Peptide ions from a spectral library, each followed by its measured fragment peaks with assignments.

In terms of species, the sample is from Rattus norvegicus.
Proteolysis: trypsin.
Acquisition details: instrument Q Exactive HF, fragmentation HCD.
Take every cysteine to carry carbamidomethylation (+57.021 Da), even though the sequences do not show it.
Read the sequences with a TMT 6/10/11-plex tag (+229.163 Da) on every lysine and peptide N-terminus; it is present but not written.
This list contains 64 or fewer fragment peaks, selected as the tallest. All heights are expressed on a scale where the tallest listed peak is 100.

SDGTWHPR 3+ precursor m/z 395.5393
(101.072, 4),(110.072, 100) immonium H,(112.087, 11) immonium R-NH3,(115.087, 6),(136.076, 6)
(156.077, 7),(158.093, 8) y1-NH3,(159.092, 33) immonium W,(167.119, 6),(175.119, 62) y1
(205.119, 5) y3^2+,(213.636, 13),(216.876, 29),(221.961, 5),(227.635, 14)
(229.101, 5),(230.171, 33) whole tag,(248.181, 27),(255.145, 10) y2-NH3,(259.140, 4)
(263.153, 14),(266.692, 10),(272.172, 40) y2,(273.210, 4),(298.672, 9)
(301.208, 5),(304.295, 4),(317.201, 8) b1,(331.219, 7),(363.724, 11)
(365.683, 4),(367.226, 6),(376.279, 13),(409.232, 18) y3,(414.292, 5)
(430.288, 4),(431.292, 7),(432.230, 27) b2,(440.238, 5),(454.262, 19)
(456.308, 6),(458.284, 4),(460.219, 4),(474.263, 5),(489.248, 11) b3
(490.306, 17),(491.242, 4),(503.301, 13),(512.830, 5),(513.328, 12)
(513.836, 10),(541.283, 13),(545.313, 11),(559.331, 5),(562.305, 9) a4
(589.369, 10),(590.292, 16) b4,(595.312, 9) y4,(596.328, 4),(633.368, 6)
(660.401, 6),(748.384, 4) a5,(768.403, 5),(776.390, 5) b5
Probability correct: 99%

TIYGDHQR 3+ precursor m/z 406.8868
(101.071, 2) immonium Q,(110.072, 63) immonium H,(110.081, 3),(112.087, 7) immonium R-NH3,(116.071, 4)
(136.064, 2),(136.076, 100) immonium Y,(136.088, 2),(158.092, 5) y1-NH3,(165.622, 2)
(175.119, 32) y1,(203.103, 3),(208.657, 4),(218.043, 6),(218.064, 13)
(218.098, 3),(220.623, 20) y3^2+,(225.100, 2),(230.170, 9) whole tag,(248.181, 3)
(252.149, 2),(260.617, 3),(266.126, 3) internal HQ,(268.142, 2),(269.128, 2) y4-H2O^2+
(278.134, 3) y4^2+,(286.151, 7) y2-NH3,(287.192, 3),(301.677, 6),(303.178, 21) y2
(303.223, 5) a1,(304.288, 3),(306.646, 2) y5^2+,(312.179, 6),(331.218, 35) b1
(367.188, 3),(367.522, 6),(374.720, 2),(388.176, 2) y6^2+,(395.210, 2)
(400.275, 4),(400.881, 4) precursor-H2O^3+,(401.545, 2),(416.309, 9) a2,(417.306, 3)
(423.209, 4) y3-NH3,(425.263, 8),(426.288, 6) b2-H2O,(440.237, 32) y3,(443.304, 2)
(444.303, 64) b2,(459.757, 2),(495.748, 13),(496.299, 6),(555.265, 7) y4
(564.279, 3),(585.317, 3),(594.277, 5) y5-H2O,(595.256, 5) y5-NH3,(607.364, 8) b3
(612.285, 28) y5,(664.387, 5) b4,(775.350, 11) y6,(779.412, 17) b5
Probability correct: 99%

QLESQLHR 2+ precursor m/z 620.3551
(101.072, 6) immonium Q,(102.694, 4),(107.967, 11),(110.072, 68) immonium H,(112.088, 12) immonium R-NH3
(113.071, 6),(115.088, 5),(116.072, 4),(136.076, 5),(157.110, 6) y1-H2O
(157.131, 4),(158.093, 10) y1-NH3,(175.119, 100) y1,(175.157, 5),(176.160, 10)
(188.160, 6),(217.251, 50),(230.171, 69) whole tag,(232.980, 10),(248.181, 17)
(252.147, 9),(255.145, 6),(272.174, 5),(284.137, 6),(295.152, 6) y2-NH3
(304.286, 10),(312.178, 7) y2,(330.236, 12) a1,(344.213, 4),(358.229, 24) b1
(376.277, 9),(425.260, 5) y3,(443.244, 5),(471.317, 9) b2,(541.804, 9)
(545.284, 5),(587.796, 21),(588.345, 14),(588.847, 57),(589.341, 29)
(598.327, 6),(600.358, 18) b3,(610.837, 7),(611.345, 19) precursor-H2O^2+,(611.842, 53) precursor-NH3^2+
(640.356, 16) y5,(737.399, 6),(741.159, 5),(769.393, 10) y6,(814.465, 11)
(815.444, 26) b5,(851.434, 8),(852.954, 5),(882.482, 25) y7,(928.540, 35) b6
(956.535, 13),(1010.547, 11),(1019.536, 5),(1022.556, 5),(1064.573, 6)
(1065.596, 21) b7,(1066.564, 12),(1081.581, 27),(1082.575, 55)
Probability correct: 99%